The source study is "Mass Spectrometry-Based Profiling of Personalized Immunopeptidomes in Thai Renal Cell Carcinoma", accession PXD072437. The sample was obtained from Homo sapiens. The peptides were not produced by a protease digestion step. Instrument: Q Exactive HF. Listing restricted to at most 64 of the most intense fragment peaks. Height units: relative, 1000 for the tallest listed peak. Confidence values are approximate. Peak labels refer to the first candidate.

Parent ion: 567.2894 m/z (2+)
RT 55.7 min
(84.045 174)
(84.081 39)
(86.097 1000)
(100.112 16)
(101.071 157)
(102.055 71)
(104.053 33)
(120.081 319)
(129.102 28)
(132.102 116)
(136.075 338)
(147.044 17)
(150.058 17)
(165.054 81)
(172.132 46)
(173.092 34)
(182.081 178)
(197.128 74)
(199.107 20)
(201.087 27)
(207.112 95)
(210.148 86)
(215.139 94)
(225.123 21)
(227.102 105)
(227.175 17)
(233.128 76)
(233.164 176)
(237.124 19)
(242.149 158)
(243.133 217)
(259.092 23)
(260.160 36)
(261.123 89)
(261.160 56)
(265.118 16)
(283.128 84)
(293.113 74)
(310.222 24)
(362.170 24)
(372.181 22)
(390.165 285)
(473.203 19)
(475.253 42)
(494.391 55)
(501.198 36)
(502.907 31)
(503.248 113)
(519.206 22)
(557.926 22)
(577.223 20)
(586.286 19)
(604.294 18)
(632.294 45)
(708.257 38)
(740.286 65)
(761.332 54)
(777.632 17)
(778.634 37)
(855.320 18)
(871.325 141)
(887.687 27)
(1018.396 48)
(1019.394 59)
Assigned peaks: y_1 +L (132.102), y_2 +Q (260.160), b_2 +LE (243.133), b_3 +E (372.181), b_5 +PY (632.294), b_6 +E (761.332), y_2-H2O (242.149), b_2-H2O (225.123), a_2 (215.139), a_5 (604.294), internal-EPY (390.165), internal-PYEI (503.248), internal-EEPY (519.206), Imm-E-H2O (84.045), Imm-L/I (86.097), Imm-Q (101.071), Imm-E (102.055), Imm-Y (136.075)
Peptide call: LEEPYEIQL (98%)
Calculated monoisotopic mass: 1132.5652 Da; Precursor error: -0.8 ppm; Share of listed intensity explained: 53%; Bonds covered: 6 of 8; From protein: Death-associated protein kinase 1 (DAPK1, P53355); Neutral mass: 1132.564 Da